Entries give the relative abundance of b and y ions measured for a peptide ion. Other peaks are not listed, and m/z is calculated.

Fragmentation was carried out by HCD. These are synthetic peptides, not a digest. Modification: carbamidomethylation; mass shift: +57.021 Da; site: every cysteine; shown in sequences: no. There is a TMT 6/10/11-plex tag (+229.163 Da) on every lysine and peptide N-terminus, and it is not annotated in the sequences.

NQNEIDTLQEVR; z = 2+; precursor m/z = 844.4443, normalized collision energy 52
175.119 100 y_1
274.187 59 y_2
344.213 69 b_1
403.230 5 y_3
472.272 37 b_2
531.289 3 y_4
586.315 30 b_3
644.373 3 y_5
715.357 32 b_4
745.420 9 y_6
828.441 3 b_5
943.468 15 b_6
1044.516 1 b_7

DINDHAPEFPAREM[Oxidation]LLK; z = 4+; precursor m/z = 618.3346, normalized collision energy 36
345.197 5 b_1
376.276 9 y_1
412.709 58 b_5++
448.227 17 b_6++
458.281 4 b_2
489.360 5 y_2
525.964 3 y_11+++
561.275 1 b_8++
572.324 9 b_3
601.860 16 y_8++
602.444 1 y_3
675.394 18 y_9++
687.351 100 b_4
739.916 9 y_10++
788.442 56 y_11++
823.961 7 y_12++
824.410 14 b_5
895.447 7 b_6

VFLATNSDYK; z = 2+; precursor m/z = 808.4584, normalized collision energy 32
329.239 76 b_1
376.276 27 y_1
476.307 56 b_2
539.339 100 y_2
589.391 50 b_3
654.366 10 y_3
660.428 35 b_4
741.398 15 y_4
761.476 14 b_5
855.441 20 y_5
875.519 9 b_6
956.489 34 y_6
962.551 5 b_7
1027.526 40 y_7
1077.578 43 b_8
1140.610 23 y_8
1240.641 5 b_9
1287.678 41 y_9

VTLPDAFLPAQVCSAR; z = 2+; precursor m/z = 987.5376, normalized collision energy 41
175.119 23 y_1
246.156 5 y_2
329.239 77 b_1
333.188 7 y_3
430.286 100 b_2
493.219 7 y_4
543.370 34 b_3
592.287 6 y_5
720.346 4 y_6
755.450 24 b_5
791.383 3 y_7
826.487 19 b_6
888.436 31 y_8
1001.520 9 y_9
1086.640 8 b_8
1148.588 6 y_10
1219.625 49 y_11
1334.652 4 y_12
1431.705 25 y_13
1544.789 3 y_14
1645.837 5 y_15

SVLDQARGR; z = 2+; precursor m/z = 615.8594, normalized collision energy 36
175.119 19 y_1
232.140 12 y_2
294.172 6 y_5++
317.202 19 b_1
416.271 19 b_2
500.293 12 b_7++
528.804 25 b_8++
529.355 9 b_3
587.337 53 y_5
644.382 100 b_4
702.364 6 y_6
772.440 12 b_5
815.448 6 y_7
843.477 9 b_6
914.517 3 y_8
999.578 6 b_7

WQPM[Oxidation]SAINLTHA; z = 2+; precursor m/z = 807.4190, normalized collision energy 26
227.114 82 y_2
328.162 26 y_3
416.250 19 b_1
544.308 53 b_2
555.289 10 y_5
762.895 32 b_11++
946.465 31 b_6
1059.549 33 b_7
1070.530 24 y_10
1173.592 27 b_8
1286.677 53 b_9
1387.724 100 b_10

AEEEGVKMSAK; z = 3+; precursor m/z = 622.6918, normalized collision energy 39
301.207 24 b_1
376.276 77 y_1
430.250 26 b_2
447.313 15 y_2
511.825 11 y_5++
534.345 28 y_3
559.292 22 b_3
561.359 3 y_6++
589.870 31 y_7++
601.345 100 b_7++
654.391 14 y_8++
665.385 26 y_4
666.865 7 b_8++
688.335 17 b_4
710.381 13 b_9++
718.913 15 y_9++
745.357 14 b_5
745.900 5 b_10++
783.434 11 y_10++
844.425 12 b_6